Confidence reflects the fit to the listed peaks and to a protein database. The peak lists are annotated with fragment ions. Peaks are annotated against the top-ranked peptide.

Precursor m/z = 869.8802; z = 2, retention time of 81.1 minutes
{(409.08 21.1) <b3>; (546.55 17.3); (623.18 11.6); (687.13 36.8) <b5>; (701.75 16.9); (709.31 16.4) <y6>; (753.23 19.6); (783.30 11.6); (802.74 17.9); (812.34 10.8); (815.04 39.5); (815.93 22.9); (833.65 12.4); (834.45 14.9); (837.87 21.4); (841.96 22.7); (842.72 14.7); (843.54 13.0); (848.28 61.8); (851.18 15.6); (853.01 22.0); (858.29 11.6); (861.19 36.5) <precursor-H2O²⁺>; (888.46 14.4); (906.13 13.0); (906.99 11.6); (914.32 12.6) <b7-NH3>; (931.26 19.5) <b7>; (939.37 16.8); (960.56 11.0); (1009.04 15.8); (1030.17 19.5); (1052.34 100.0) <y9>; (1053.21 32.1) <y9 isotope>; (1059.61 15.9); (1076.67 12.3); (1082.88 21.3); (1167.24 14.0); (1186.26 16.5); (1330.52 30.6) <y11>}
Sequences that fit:
1. M[Oxidation]NM[Oxidation]YDPFVYEQAAK (90%)
Modifications: oxidation on M1 and oxidation on M3; Formula: C77H111N17O25S2; Theoretical neutral mass: 1737.7378 Da; Explained intensity: 35%; Bonds covered: 4 of 13; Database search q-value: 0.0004; Measured neutral mass: 1737.746 Da; Residues whose order the peaks leave open: M1-M3, Y4-D5, P6-F7, Y9-K14

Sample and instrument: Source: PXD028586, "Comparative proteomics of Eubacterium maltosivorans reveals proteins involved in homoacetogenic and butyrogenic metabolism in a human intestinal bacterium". Source organism: Eubacterium maltosivorans. Recorded for this sample: material: cells; time: late exponential phase. The sample was digested using trypsin. Spectra from LTQ Orbitrap, fragmentation method CID. Fragment m/z values are accurate only to about 0.5.